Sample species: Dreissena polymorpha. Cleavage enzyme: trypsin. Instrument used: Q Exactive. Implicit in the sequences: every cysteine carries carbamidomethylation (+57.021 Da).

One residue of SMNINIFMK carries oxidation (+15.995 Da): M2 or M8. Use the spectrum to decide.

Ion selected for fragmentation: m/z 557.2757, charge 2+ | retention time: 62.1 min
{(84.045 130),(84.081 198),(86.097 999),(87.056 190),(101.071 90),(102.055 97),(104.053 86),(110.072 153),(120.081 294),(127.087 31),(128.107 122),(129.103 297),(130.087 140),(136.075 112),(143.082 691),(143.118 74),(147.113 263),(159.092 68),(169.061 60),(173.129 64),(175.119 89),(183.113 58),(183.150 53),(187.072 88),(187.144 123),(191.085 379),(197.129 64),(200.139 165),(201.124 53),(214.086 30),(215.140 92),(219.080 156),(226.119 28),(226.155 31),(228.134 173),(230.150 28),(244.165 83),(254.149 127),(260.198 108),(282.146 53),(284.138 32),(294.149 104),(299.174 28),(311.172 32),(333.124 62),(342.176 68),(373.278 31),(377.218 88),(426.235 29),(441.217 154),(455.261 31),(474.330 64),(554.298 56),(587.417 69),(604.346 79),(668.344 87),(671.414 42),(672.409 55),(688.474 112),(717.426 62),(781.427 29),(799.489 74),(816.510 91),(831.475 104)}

A fit to b2 at 219.080, y2 at 294.149 and y3 at 441.217 is obtained with M8 and not with M2. The site turns out to be M8: SMNINIFM(ox)K.

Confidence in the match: 99%
Peaks accounted for:
  86.097 immonium L/I
  191.085 a2
  129.103 y1-H2O
  120.081 immonium F
  147.113 y1
  84.081 immonium K-NH3
  87.056 immonium N
  219.080 b2
  441.217 y3
  130.087 y1-NH3
  294.149 y2
  831.475 y7-CH4SO
  377.218 y3-CH4SO
  668.344 y5
  104.053 immonium M
  604.346 y5-CH4SO
  342.176 int NIN
  333.124 b3
  717.426 y6-CH4SO
  554.298 y4
  455.261 int NINI
  781.427 y6
  230.150 y2-CH4SO